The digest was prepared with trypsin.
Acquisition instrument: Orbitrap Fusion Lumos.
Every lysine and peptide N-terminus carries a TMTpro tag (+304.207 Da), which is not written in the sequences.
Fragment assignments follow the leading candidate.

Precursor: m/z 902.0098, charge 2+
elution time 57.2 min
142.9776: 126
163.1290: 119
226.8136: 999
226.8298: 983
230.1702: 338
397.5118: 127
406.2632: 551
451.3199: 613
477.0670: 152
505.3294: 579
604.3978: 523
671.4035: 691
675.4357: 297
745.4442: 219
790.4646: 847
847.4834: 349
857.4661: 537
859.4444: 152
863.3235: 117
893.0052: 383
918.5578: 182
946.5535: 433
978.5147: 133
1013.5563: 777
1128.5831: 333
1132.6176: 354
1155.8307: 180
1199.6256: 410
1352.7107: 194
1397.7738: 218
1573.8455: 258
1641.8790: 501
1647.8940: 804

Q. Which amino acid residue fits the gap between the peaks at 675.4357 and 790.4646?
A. Gap of 115.0289 observed, consistent with residue mass 115.0269 for aspartate (D).

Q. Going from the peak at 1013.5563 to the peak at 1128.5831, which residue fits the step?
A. gap=115.0268; residue=aspartate (D); residue mass=115.0269

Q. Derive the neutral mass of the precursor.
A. 1802.005 Da, obtained as 2 × (m/z − 1.00728).

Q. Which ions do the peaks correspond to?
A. y1 (451.3199) | y3 (671.4035) | y5 (857.4661) | y7 (1013.5563) | y8 (1128.5831) | y9 (1199.6256) | y11 (1397.7738) | b1 (406.2632) | b2 (505.3294) | b3 (604.3978) | b4 (675.4357) | b5 (790.4646) | b6 (847.4834) | b7 (946.5535) | b9 (1132.6176) | b11 (1352.7107) | a7 (918.5578) | prec-H2O^2 (893.0052)

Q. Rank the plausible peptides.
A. TVVADGVGQ(deam)GYK
Confidence in the match: very high, 98%
Other contenders: none close